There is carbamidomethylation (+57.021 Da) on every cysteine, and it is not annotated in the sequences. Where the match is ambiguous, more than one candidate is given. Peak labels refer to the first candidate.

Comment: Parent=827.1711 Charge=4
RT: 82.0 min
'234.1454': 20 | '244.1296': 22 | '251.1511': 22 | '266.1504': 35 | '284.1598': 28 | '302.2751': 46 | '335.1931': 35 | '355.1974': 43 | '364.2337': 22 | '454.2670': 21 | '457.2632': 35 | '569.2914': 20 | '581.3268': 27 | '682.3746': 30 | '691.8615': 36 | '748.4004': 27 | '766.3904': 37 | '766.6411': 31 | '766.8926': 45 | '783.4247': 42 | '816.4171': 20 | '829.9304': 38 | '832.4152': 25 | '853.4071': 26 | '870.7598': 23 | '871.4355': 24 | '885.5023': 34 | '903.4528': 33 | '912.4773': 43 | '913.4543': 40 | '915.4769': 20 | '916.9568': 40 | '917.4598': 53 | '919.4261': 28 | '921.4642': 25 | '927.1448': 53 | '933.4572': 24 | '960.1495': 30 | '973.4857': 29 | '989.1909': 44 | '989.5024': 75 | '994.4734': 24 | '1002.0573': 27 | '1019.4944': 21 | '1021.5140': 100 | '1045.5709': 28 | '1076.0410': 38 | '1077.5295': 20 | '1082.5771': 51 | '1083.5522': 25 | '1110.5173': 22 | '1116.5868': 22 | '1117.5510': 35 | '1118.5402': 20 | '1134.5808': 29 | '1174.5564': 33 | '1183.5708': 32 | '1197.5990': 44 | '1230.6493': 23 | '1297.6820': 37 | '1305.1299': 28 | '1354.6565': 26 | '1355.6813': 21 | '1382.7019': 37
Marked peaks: 234.1454 (y2 +SK); 335.1931 (y3 +T); 581.3268 (y5 +FV); 682.3746 (y6 +T); 783.4247 (y7 +T); 912.4773 (y8 +E); 1082.5771 (y10 +GL); 1197.5990 (y11 +D); 1382.7019 (y13 +GK); 691.8615 (y13(2+)); 748.4004 (y14(2+) +L); 829.9304 (y15(2+) +Y); 1305.1299 (y23(2+)); 1354.6565 (y24(2+) +V); 903.4528 (y24(3+)); 927.1448 (y25(3+) +A); 960.1495 (y26(3+) +V); 1021.5140 (y28(3+) +PS); 1083.5522 (y30(3+) +SV); 244.1296 (b3 +GSV); 766.3904 (y7-17); 1117.5510 (y20-17(2+)); 266.1504 (internal SVP-18); 284.1598 (internal SVP); 355.1974 (internal PSVA); 454.2670 (internal PSVAV); 569.2914 (internal PSVAVD)
Candidates:
  GSVPSVAVDK[+14.0157]TDGFLCYLGKDGLETTFVTSK: 0.95
Formula: C147H233N35O49S | Calculated monoisotopic mass: 3304.6537 Da | Mass error: +0.5 ppm | Explained intensity: 46% | Bonds covered: 17 of 30 | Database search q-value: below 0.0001 | Source protein: C-CAP/cofactor C-like domain-containing protein (Esi_0124_0040, D7FIY2) | Order not shown by the fragments: S2-V3, P4-S5, D9-C16, G19-K20, G22-L23, F27-V28, S30-K31

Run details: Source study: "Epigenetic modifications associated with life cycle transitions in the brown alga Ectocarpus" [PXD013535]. The sample analysed here came from Ectocarpus siliculosus. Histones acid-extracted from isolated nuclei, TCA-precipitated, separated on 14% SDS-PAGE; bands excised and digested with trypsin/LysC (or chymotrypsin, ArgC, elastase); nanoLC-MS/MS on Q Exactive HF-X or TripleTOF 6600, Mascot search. Recorded for this sample: strain: Ec32; material: histones from isolated nuclei; extract: acid-extracted histones, SDS-PAGE gel band, protease digest. The protease used was trypsin. Instrument: Q Exactive HF-X, HCD.